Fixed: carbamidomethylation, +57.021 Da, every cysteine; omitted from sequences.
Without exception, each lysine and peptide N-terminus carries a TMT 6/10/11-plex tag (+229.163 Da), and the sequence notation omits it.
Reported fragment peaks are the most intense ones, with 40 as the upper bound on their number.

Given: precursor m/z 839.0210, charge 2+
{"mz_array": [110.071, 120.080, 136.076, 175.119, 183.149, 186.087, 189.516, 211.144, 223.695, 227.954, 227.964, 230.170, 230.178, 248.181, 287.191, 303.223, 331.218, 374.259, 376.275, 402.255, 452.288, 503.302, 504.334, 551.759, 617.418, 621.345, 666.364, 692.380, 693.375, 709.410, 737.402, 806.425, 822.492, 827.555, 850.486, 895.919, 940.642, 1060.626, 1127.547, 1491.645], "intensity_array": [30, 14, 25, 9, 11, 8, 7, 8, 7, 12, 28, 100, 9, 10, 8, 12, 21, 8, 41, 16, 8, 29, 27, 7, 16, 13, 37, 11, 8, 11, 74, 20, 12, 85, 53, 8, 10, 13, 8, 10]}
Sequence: TATYALPLIQK (prob. 0.99)
PTMs: only the fixed ones
Elemental formula: C73[13C]8H135N15[15N]2O20
Theoretical neutral mass: 1676.0278 Da
Precursor error: -0.2 ppm
Bond coverage: 9 of 10
Species: Drosophila melanogaster
Precursor neutral mass: 1676.027 Da
Order taken from the database: P7-L8
Matched peaks: 136.076 [Imm-Y]; 183.149 [int LP-CO]; 211.144 [int LP]; 230.170 [intact tag]; 303.223 [a1]; 331.218 [b1]; 374.259 [a2]; 376.275 [y1]; 402.255 [b2]; 452.288 [int PLIQ]; 503.302 [b3]; 504.334 [y2]; 617.418 [y3]; 666.364 [b4]; 709.410 [a5]; 737.402 [b5]; 822.492 [a6]; 827.555 [y5]; 850.486 [b6]; 940.642 [y6]; 1060.626 [b8]

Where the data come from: The sample under study is from Drosophila melanogaster. Sample details: material: embryos; time: 18-24 h after egg laying; extract: anti-HA immunoprecipitation; mixed conditions: BRWD3-HA IP and Oregon-R control IP, 3 replicates each. The digestion used trypsin. Fragmentation: HCD; instrument: Orbitrap Fusion.